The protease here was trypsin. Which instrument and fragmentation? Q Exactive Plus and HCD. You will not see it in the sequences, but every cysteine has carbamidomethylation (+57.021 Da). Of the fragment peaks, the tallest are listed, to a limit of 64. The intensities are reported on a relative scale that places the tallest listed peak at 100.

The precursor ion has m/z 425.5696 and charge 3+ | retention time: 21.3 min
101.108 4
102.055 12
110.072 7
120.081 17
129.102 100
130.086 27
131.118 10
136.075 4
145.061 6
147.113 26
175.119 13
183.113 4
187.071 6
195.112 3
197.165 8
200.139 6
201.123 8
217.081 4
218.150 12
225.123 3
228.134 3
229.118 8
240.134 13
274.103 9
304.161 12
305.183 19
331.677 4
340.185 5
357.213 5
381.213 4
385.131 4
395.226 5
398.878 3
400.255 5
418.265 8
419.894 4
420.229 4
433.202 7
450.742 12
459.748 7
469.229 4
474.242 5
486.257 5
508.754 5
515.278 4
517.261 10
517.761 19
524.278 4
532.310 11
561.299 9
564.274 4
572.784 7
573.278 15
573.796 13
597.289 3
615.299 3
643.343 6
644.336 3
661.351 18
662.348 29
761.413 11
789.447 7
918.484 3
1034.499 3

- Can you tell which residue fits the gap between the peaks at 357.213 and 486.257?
  Between the peaks lies a gap of 129.044, matching glutamate (E), for which the residue mass is 129.043.

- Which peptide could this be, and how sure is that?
  KLDEKENLSAK
Probability: 99%

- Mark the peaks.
  147.11: y1+
218.15: y2+
305.18: y3+
418.27: y4+
532.31: y5+
661.35: y6+
789.45: y7+
395.23: y7++
918.48: y8+
459.75: y8++
517.26: y9++
357.21: b3+
486.26: b4+
129.10: y1-H2O+
130.09: y1-NH3+
200.14: y2-H2O+
201.12: y2-NH3+
400.26: y4-H2O+
515.28: y5-NH3+
643.34: y6-H2O+
450.74: y8-H2O++
340.19: b3-NH3+
469.23: b4-NH3+
101.11: a1+
419.89: parent-NH3+++
102.06: imm(E)
420.23: parent-NH3+++ 13C

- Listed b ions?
  b3 and b4.

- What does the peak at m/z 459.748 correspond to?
  Identity of m/z 459.748: y8++ - the last 8 residues (EKENLSAK), charge 2+.

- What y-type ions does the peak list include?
  y1, y2, y3, y4, y5, y6, y7, y8 and y9.

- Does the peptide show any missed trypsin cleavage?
  The chain stayed uncut after K1 and K5, which makes 2.